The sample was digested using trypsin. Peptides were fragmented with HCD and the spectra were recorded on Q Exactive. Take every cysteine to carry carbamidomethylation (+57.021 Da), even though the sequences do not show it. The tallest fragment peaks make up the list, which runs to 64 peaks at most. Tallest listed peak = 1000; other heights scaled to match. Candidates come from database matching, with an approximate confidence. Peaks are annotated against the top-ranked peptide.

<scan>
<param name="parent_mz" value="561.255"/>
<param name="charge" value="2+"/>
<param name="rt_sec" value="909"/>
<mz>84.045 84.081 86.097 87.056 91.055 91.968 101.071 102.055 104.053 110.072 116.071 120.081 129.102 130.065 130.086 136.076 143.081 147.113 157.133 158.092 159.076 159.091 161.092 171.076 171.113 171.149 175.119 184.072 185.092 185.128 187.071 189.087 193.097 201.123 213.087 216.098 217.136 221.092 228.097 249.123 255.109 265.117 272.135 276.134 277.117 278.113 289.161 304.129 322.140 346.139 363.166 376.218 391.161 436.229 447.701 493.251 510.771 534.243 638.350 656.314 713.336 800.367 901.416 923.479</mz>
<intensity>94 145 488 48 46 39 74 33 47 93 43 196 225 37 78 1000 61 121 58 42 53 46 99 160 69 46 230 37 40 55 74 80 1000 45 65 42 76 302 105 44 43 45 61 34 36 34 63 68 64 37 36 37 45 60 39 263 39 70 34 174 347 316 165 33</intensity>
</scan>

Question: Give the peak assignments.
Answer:
175.119: y1
289.161: y2
436.229: y3
493.251: y4
656.314: y5
713.336: y6
800.367: y7
901.416: y8
221.092: b2
322.140: b3
158.092: y1-NH3
272.135: y2-NH3
304.129: b3-H2O
391.161: b4-H2O
193.097: a2
161.092: TS-CO internal
171.076: TS-H2O internal
189.087: TS internal
265.117: YT internal
278.113: GYG internal
87.056: imm N
120.081: imm F
136.076: imm Y

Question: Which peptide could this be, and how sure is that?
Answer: GYTSGYGFNR (prob. 99%)

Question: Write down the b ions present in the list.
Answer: b2 and b3.

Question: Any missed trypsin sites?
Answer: None were missed.

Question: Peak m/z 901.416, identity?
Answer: Ion y8 is the peak at m/z 901.416: the last 8 residues (TSGYGFNR), charge 1+.